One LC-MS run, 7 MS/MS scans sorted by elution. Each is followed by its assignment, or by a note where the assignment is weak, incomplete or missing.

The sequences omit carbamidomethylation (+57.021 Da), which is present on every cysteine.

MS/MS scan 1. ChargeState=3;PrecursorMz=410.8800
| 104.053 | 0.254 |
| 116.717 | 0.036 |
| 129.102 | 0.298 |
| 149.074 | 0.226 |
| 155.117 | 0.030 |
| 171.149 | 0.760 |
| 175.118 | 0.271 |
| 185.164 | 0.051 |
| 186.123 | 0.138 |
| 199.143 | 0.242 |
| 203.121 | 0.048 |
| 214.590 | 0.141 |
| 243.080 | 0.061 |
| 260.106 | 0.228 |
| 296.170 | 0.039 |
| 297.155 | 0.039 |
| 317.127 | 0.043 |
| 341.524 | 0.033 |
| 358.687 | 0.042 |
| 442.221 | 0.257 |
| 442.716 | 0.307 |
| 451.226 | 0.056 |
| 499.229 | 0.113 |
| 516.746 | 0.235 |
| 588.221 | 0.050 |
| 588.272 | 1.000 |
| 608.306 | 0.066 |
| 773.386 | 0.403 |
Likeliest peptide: VVMQGKPNSN[Deamidated]R
Match confidence: favoured, 75%
Alternatives: VVMQGKPN[Deamidated]SNR [outside chance, 25%]
The site of the modification is ambiguous.
Taxon: Stylophora pistillata
Identified fragments (first sequence):
- 104.053: imm. M
- 171.149: a2
- 175.118: y1
- 186.123: int GK
- 199.143: b2
- 260.106: int MQ
- 317.127: int MQG
- 358.687: y6(2+)
- 442.221: y8-H2O(2+)
- 442.716: y8-NH3(2+)
- 451.226: y8(2+)
- 516.746: y9(2+)
- 588.272: y5
- 773.386: y7

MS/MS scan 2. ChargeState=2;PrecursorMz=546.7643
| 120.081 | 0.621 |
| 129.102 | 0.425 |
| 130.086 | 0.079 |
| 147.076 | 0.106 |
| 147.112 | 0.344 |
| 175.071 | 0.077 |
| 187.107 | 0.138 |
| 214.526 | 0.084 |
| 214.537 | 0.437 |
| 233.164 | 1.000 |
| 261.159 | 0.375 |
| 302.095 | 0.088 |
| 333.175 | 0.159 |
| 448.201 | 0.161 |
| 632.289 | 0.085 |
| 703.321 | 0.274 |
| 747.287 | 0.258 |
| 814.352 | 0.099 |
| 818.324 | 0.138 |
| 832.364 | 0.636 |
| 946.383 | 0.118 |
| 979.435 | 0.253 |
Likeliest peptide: IFEASPN[Deamidated]GEK
Match confidence: secure, 98%
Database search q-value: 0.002
Taxon: Stylophora pistillata
Residues the ladder does not order: S5-P6, G8-E9
Identified fragments:
- 120.081: imm. F
- 129.102: y1-H2O
- 130.086: y1-NH3
- 147.112: y1
- 233.164: a2
- 261.159: b2
- 302.095: int N[Deamidated]GE
- 333.175: y3
- 448.201: y4
- 632.289: y6
- 703.321: y7
- 814.352: y8-H2O
- 832.364: y8
- 979.435: y9

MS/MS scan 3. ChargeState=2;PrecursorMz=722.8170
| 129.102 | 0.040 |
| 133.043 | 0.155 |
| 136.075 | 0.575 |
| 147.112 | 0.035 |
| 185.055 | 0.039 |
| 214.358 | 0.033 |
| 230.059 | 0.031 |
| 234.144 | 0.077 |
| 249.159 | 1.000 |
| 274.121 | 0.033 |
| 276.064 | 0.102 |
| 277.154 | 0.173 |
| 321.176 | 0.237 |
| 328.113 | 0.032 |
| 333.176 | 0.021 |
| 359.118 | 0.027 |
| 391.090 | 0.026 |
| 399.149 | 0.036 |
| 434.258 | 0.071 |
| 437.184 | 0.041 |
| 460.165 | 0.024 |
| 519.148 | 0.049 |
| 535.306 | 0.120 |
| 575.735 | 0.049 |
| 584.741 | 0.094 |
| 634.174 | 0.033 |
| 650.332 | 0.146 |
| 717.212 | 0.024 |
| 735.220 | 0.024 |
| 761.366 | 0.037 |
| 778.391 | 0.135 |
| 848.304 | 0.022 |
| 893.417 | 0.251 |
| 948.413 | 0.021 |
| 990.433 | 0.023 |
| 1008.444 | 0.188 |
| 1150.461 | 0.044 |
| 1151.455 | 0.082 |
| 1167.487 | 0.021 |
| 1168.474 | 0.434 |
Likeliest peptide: YICDN[Deamidated]QDTISSK
Match confidence: secure, 98%
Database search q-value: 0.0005
Taxon: Bos taurus
Residues the ladder does not order: Y1-I2
Identified fragments:
- 129.102: y1-H2O
- 133.043: imm. C(cam)
- 136.075: imm. Y
- 147.112: y1
- 234.144: y2
- 249.159: a2
- 274.121: int IC
- 276.064: int CD
- 277.154: b2
- 321.176: y3
- 359.118: int DN[Deamidated]Q
- 391.090: int CDN[Deamidated]
- 434.258: y4
- 437.184: b3
- 460.165: int N[Deamidated]QDT
- 519.148: int CDN[Deamidated]Q
- 535.306: y5
- 575.735: y10-H2O(2+)
- 584.741: y10(2+)
- 650.332: y6
- 761.366: y7-NH3
- 778.391: y7
- 893.417: y8
- 990.433: y9-H2O
- 1008.444: y9
- 1150.461: y10-H2O
- 1151.455: y10-NH3
- 1168.474: y10

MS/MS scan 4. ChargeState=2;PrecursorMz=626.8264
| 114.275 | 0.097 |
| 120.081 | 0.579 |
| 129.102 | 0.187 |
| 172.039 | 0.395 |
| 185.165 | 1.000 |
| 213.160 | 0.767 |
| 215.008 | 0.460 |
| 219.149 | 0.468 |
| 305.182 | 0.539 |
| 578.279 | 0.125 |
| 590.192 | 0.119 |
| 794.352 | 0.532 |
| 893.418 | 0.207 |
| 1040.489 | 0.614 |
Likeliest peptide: LVFVTDSAN[Deamidated]TGK
Match confidence: probable, 90%
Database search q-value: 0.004
Taxon: Stylophora pistillata
Residues the ladder does not order: L1-V2, T5-D6, S7-N9, T10-K12
Identified fragments:
- 120.081: imm. F
- 129.102: y1-H2O
- 185.165: a2
- 213.160: b2
- 305.182: y3
- 578.279: y6
- 794.352: y8
- 893.418: y9
- 1040.489: y10

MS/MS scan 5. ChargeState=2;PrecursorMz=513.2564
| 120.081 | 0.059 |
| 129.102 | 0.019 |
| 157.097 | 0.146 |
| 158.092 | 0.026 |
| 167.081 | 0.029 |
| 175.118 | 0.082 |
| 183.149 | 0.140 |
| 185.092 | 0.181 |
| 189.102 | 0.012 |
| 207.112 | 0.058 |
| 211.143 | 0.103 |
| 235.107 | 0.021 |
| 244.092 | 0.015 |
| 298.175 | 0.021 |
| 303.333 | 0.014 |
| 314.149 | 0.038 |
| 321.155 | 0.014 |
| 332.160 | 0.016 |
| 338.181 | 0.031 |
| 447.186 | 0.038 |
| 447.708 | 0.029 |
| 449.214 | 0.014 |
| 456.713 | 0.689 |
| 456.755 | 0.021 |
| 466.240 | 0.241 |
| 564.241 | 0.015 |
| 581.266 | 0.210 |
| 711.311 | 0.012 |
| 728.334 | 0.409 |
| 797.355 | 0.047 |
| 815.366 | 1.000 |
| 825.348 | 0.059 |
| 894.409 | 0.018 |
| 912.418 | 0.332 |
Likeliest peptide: LPSFN[Deamidated]QYR
Match confidence: secure, 98%
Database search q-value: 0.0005
Taxon: Stylophora pistillata
Residues the ladder does not order: none
Identified fragments:
- 120.081: imm. F
- 157.097: int PS-CO
- 158.092: y1-NH3
- 167.081: int PS-H2O
- 175.118: y1
- 183.149: a2
- 185.092: int PS
- 207.112: int SF-CO
- 211.143: b2
- 235.107: int SF
- 244.092: int N[Deamidated]Q
- 298.175: b3
- 314.149: int PSF-H2O
- 321.155: y2-NH3
- 332.160: int PSF
- 338.181: y2
- 447.186: int PSFN[Deamidated]
- 447.708: y7-H2O(2+)
- 449.214: y3-NH3
- 456.713: y7(2+)
- 466.240: y3
- 564.241: y4-NH3
- 581.266: y4
- 711.311: y5-NH3
- 728.334: y5
- 797.355: y6-H2O
- 815.366: y6
- 894.409: y7-H2O
- 912.418: y7

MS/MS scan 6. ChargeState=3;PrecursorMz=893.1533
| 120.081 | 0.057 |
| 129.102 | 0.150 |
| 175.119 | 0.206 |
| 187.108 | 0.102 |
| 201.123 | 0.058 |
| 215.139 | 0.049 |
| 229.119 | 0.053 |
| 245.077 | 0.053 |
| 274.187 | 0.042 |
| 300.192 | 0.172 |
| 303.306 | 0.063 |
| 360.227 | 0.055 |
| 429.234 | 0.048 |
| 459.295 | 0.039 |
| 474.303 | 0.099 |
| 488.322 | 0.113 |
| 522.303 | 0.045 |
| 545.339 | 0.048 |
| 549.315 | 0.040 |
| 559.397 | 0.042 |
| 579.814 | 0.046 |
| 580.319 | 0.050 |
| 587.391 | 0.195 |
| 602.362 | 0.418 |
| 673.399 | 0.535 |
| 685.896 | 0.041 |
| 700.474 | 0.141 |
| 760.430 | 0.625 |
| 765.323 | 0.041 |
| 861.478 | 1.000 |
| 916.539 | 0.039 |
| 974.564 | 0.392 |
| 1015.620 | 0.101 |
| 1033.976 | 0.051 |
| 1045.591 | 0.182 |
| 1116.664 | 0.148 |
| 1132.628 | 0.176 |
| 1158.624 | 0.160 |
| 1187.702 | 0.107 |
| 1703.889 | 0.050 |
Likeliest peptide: KVFIVLTDVTAGGN[Deamidated]ESAITSAGASLVR
Match confidence: probable, 90%
Taxon: Stylophora pistillata
Residues the ladder does not order: K1-I4, T7-V9, G12-E15, S24-L25
Identified fragments:
- 120.081: imm. F
- 175.119: y1
- 201.123: int VT
- 215.139: int LT
- 245.077: int N[Deamidated]E
- 274.187: y2
- 300.192: int SLV
- 360.227: int VFI
- 429.234: int VLTD
- 459.295: int VFIV
- 474.303: y4
- 488.322: b4
- 545.339: y5
- 559.397: a5
- 587.391: b5
- 602.362: y6
- 673.399: y7
- 700.474: b6
- 760.430: y8
- 861.478: y9
- 974.564: y10
- 1015.620: b9
- 1045.591: y11
- 1116.664: b10
- 1132.628: y12
- 1187.702: b11
- 1703.889: b17

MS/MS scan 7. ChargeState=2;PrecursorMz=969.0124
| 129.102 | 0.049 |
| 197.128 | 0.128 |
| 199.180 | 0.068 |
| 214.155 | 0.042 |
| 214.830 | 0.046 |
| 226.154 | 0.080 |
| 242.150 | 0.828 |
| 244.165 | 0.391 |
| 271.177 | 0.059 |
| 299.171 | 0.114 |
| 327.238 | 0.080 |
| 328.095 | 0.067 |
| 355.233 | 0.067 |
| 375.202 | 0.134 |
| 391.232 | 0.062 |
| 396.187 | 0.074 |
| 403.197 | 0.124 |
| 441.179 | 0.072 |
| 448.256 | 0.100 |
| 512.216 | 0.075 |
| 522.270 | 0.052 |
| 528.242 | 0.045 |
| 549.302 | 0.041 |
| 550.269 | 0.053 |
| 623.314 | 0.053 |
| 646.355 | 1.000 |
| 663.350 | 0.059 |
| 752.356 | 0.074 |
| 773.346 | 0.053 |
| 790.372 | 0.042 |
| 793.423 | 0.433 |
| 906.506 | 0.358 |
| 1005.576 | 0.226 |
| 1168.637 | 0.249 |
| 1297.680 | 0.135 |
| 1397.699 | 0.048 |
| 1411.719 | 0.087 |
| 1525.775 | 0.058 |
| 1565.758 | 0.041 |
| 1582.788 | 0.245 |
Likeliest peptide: GALLGNNEYVLFPTGFPK
Match confidence: favoured, 75%
Identified fragments:
- 129.102: y1-H2O
- 214.155: a3
- 226.154: y2-H2O
- 242.150: b3
- 244.165: y2
- 327.238: a4
- 355.233: b4
- 391.232: y3
- 403.197: int FPTG
- 448.256: y4
- 549.302: y5
- 623.314: b7-NH3
- 646.355: y6
- 752.356: b8-NH3
- 793.423: y7
- 906.506: y8
- 1005.576: y9
- 1168.637: y10
- 1297.680: y11
- 1411.719: y12
- 1525.775: y13
- 1565.758: y14-NH3
- 1582.788: y14

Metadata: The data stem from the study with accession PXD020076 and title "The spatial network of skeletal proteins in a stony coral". This one is from Stylophora pistillata. The study maps spatial protein–protein interactions among the organic matrix proteins embedded in the skeleton of the stony coral Stylophora pistillata. Cleaned, powdered skeleton was chemically cross-linked with BS3, then decalcified in EDTA, giving EDTA-soluble and EDTA-insoluble protein fractions. Cross-linked peptides were identified by tandem mass spectrometry to build interaction networks. Sample details: material: skeleton (cleaned skeletal powder); treatment: BS3 cross-linking; extract: EDTA-soluble skeletal organic matrix. The digest was prepared with trypsin. Spectrometer: Q Exactive HF.